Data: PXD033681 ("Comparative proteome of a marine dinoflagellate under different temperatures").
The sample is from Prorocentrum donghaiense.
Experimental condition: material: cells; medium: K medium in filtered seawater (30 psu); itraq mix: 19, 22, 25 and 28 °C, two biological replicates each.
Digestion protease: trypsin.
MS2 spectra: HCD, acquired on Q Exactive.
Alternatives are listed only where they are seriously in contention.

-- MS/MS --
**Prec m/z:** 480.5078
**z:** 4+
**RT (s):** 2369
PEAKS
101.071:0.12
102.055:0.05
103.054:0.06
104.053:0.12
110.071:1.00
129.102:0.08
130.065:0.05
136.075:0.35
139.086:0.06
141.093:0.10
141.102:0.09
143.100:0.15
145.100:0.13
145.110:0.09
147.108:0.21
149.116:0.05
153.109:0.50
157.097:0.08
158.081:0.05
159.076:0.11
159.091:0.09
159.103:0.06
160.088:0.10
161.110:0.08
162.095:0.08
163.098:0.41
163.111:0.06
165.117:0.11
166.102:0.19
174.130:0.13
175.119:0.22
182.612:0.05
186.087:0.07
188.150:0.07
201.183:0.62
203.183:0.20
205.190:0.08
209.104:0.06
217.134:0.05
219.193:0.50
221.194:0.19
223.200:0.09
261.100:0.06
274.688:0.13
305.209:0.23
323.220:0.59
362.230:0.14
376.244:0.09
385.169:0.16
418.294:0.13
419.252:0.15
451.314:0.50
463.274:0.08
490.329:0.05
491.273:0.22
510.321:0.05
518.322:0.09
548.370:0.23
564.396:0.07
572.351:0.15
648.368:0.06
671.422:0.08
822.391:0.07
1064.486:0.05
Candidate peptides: not identified